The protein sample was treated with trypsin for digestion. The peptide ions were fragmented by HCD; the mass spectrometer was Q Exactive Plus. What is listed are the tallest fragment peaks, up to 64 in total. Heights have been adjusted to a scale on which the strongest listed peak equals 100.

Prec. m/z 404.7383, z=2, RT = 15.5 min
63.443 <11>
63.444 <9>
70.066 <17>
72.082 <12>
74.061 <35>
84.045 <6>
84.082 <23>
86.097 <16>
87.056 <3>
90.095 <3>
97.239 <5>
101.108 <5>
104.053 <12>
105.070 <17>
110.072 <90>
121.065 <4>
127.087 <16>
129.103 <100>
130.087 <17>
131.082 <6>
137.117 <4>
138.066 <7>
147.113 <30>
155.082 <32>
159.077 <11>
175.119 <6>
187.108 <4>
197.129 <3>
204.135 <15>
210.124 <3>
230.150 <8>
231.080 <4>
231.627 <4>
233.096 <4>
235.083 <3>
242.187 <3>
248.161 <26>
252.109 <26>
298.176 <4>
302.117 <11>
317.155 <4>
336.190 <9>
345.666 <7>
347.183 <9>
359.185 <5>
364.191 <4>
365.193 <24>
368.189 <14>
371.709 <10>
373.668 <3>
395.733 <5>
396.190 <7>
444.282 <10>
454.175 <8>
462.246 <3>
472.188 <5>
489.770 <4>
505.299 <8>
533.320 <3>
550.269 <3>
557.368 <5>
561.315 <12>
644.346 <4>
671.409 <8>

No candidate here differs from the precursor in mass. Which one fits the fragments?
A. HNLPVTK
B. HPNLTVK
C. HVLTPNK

Selected: A, HNLPVTK. The counts of b and y ions that match are 10 for A, 4 for B and 2 for C.

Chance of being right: 99%
Explained peaks: 129.10 [y1-H2O], 110.07 [H immonium], 74.06 [T immonium], 147.11 [y1], 248.16 [y2], 252.11 [b2], 365.19 [b3], 84.08 [K-NH3 immonium], 130.09 [y1-NH3], 70.07 [P immonium], 86.10 [L/I immonium], 561.32 [b5], 72.08 [V immonium], 444.28 [y4], 347.18 [b3-H2O], 671.41 [y6], 230.15 [y2-H2O], 557.37 [y5], 395.73 [precursor-H2O^2+], 101.11 [K immonium], 231.63 [b4^2+], 298.18 [internal PVT], 644.35 [b6-H2O], 533.32 [a5], 87.06 [N immonium], 197.13 [internal PV], 462.25 [b4], 235.08 [b2-NH3]